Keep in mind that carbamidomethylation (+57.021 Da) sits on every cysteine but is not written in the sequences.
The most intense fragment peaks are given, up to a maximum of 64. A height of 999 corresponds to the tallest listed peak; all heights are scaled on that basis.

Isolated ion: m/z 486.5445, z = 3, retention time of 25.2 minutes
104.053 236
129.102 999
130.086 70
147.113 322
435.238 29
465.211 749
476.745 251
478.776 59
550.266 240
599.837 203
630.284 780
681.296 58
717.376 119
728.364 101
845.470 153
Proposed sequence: ERTGEGM[Oxidation]MDCKK
Certainty: tentative
Next best: ERTGEGMM[Oxidation]DCKK - tentative
Positional isomers that this scan does not fully resolve.
From protein: Elongation factor Ts (tsf, Q88MH9) | Location: 14-25 | Taxon: Pseudomonas putida | Observed mass: 1456.612 Da
Labelled peaks, taking the likeliest candidate: 129.10 -> y1-H2O; 630.28 -> b6; 465.21 -> prec-CH4SO+++; 147.11 -> y1; 550.27 -> y4; 104.05 -> Imm-M; 130.09 -> y1-NH3; 435.24 -> y3

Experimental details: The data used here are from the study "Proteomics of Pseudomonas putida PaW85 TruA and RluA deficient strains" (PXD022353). The sample is from Pseudomonas putida KT2440. Recorded for this sample: strain: PaW85 (KT2440 isogenic); material: whole cells; genotype: wild type; medium: M9 glucose + casamino acids; time: mid-log phase. Protein cleavage by trypsin. The instrument in this experiment was LTQ Orbitrap XL.